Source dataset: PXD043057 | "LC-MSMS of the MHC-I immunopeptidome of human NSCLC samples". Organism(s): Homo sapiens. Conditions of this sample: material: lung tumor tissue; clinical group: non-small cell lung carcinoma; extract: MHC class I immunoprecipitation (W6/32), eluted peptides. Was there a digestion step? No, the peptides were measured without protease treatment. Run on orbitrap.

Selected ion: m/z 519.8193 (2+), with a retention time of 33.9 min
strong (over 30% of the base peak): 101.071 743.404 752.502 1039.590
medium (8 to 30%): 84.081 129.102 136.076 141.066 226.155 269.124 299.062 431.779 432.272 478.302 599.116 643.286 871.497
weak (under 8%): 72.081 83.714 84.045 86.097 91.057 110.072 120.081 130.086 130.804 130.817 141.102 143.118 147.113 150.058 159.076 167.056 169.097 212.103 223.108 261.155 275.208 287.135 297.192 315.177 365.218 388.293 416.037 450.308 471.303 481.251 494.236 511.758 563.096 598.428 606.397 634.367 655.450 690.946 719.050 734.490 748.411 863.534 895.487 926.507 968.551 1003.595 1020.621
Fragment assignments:
- 84.045: imm. Q-NH3
- 84.081: imm. K-NH3
- 86.097: imm. L/I
- 101.071: imm. Q
- 129.102: y1-H2O
- 130.086: y1-NH3
- 141.066: b2-H2O
- 147.113: y1
- 159.076: b2
- 269.124: b3-H2O
- 275.208: y2
- 287.135: b3
- 365.218: internal PGPL
- 388.293: y3
- 432.272: y8-NH3^2
- 478.302: internal PGPLL
- 598.428: y5
- 606.397: internal PGPLLK
- 655.450: y6
- 752.502: y7
- 863.534: y8-NH3
Hits: {"GTQPGPLLKK": 0.99}
PTMs: none | Precursor mass error: +0.7 ppm | Cleavages seen: 7 of 9 | Measured neutral mass: 1037.624 Da